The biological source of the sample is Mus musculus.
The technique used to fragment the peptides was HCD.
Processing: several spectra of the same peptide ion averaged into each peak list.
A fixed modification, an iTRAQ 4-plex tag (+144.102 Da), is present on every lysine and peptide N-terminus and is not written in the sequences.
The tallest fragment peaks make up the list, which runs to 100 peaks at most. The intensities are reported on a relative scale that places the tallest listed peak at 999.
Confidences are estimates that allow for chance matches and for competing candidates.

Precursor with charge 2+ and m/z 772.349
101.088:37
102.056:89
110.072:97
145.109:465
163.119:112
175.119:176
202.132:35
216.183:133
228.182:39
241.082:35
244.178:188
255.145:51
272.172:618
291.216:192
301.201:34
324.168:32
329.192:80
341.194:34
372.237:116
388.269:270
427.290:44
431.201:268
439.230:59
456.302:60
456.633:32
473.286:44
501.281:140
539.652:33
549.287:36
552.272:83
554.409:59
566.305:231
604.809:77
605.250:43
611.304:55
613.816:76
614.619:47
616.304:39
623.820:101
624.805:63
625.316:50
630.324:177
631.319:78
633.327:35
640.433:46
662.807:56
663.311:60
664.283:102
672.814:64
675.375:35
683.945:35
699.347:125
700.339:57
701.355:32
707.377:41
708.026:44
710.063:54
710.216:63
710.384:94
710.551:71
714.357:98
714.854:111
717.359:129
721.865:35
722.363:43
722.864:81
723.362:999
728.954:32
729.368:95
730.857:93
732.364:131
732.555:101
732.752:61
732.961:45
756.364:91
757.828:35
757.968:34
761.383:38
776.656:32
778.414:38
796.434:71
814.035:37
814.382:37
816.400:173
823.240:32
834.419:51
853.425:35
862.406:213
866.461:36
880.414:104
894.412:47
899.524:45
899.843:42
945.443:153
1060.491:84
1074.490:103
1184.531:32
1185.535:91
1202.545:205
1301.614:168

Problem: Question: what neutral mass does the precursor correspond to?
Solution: The neutral mass is 1542.683 Da, from (m/z − 1.00728) × 2.

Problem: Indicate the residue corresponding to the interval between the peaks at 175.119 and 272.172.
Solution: The observed gap, 97.053, agrees with the residue mass of proline (P), 97.053.

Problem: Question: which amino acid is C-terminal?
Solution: R, arginine.

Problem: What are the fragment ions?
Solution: 175.119 = y1 +R, 272.172 = y2 +P, 664.283 = y5 +PQS[Phospho], 244.178 = b1 +V, 372.237 = b2 +Q, 501.281 = b3 +E, 630.324 = b4 +E, 717.359 = b5 +S, 880.414 = b6 +Y, 255.145 = y2-NH3, 341.194 = y3-H3PO4, 566.305 = y5-H3PO4, 729.368 = y6-H3PO4, 816.400 = y7-H3PO4, 945.443 = y8-H3PO4, 1074.490 = y9-H3PO4, 1202.545 = y10-H3PO4, 699.347 = b5-H2O, 862.406 = b6-H2O, 216.183 = a1, 473.286 = a3, 723.362 = precursor-H3PO4^2, 102.056 = E immonium, 145.109 = whole tag, 631.319 = b4 iso1, 700.339 = b5-H2O iso1, 701.355 = b5-H2O iso2

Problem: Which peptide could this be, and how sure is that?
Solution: VQEESYPQS[Phospho]PR
Est. probability: 0.99